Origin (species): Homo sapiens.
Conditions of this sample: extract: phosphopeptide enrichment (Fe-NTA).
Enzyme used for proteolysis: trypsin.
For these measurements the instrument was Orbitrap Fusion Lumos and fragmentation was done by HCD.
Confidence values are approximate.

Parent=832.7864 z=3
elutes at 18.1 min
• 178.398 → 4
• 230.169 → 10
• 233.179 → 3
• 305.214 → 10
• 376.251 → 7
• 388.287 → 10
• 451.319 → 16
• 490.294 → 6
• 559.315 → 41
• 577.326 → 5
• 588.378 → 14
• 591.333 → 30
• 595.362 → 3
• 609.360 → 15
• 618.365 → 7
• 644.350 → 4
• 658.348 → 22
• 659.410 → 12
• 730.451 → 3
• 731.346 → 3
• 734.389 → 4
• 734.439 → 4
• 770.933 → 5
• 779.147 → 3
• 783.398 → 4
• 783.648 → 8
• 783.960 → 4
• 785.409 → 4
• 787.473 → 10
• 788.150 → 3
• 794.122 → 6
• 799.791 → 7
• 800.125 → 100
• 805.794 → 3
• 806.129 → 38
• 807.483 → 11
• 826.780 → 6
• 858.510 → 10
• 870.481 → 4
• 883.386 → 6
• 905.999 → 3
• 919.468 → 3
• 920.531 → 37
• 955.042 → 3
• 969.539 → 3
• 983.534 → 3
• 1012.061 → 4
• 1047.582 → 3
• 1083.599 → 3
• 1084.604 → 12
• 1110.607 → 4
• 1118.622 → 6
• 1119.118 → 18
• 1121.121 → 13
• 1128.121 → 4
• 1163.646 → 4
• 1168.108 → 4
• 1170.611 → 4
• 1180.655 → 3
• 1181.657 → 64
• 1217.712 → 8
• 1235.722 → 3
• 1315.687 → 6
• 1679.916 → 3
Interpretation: [TMTpro]-ANS[Phospho]PEK[TMTpro]PPEAGAAHK[TMTpro]
Estimated confidence: 99%
Theoretical neutral mass: 2495.3355 Da
Share of listed intensity explained: 70%
Species: Homo sapiens
Neutral mass: 2495.337 Da
Identified fragments:
whole tag: 305.214
b1: 376.251
y1: 451.319
b2: 490.294
b3-98: 559.315
y2: 588.378
y9^2+: 591.333
b6-98^2+: 609.360
b6^2+: 658.348
y3: 659.410
y4: 730.451
b9-98^2+: 770.933
b5-98: 785.409
y5: 787.473
precursor-98^3+: 800.125
y10^2+: 807.483
precursor-18^3+: 826.780
y6: 858.510
b12-98^2+: 870.481
b5: 883.386
b13-98^2+: 905.999
b12^2+: 919.468
y12^2+: 920.531
y13-98^2+: 955.042
y7-18: 969.539
y14-98^2+: 1012.061
y8: 1084.604
y9-18: 1163.646
y9: 1181.657
b6-98: 1217.712
b6: 1315.687